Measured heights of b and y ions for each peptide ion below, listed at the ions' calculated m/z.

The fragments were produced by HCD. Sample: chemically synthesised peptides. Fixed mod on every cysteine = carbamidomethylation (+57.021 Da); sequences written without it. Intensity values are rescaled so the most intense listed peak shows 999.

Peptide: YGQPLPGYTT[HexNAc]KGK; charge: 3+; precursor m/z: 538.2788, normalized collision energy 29
```text
349.151	999 = b3
527.774	739 = y8++
221.092	529 = b2
632.843	500 = y10++
1054.542	420 = y8
696.872	350 = y11++
559.287	210 = b5
446.203	140 = b4
725.383	70 = y12++
584.316	60 = y9++
332.229	50 = y3
737.404	40 = y5
957.489	40 = y7
147.113	30 = y1
713.362	30 = b7
900.467	30 = y6
1264.678	30 = y10
876.425	10 = b8
```

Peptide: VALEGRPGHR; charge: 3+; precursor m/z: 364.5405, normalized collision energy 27
```text
496.773	999 = y9++
461.254	829 = y8++
404.712	240 = y7++
340.191	230 = y6++
175.119	190 = y1
171.113	120 = b2
466.252	100 = y4
233.630	10 = y4++
```

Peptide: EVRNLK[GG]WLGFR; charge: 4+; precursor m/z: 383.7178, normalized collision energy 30
```text
379.209	999 = y3
492.293	340 = y4
175.119	190 = y1
678.372	170 = y5
322.187	120 = y2
679.372	60 = b10++
499.262	30 = b4
854.484	30 = b6
385.219	20 = b3
427.746	20 = b6++
460.759	20 = y6++
161.597	10 = y2++
520.785	10 = b7++
```

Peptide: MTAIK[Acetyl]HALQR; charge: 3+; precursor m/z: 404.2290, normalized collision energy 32
```text
624.358	999 = y5
487.299	569 = y4
794.463	539 = y6
397.735	509 = y6++
454.277	280 = y7++
489.796	280 = y8++
312.682	260 = y5++
540.320	240 = y9++
416.262	200 = y3
175.119	170 = y1
907.547	150 = y7
303.178	90 = y2
233.095	70 = b2
```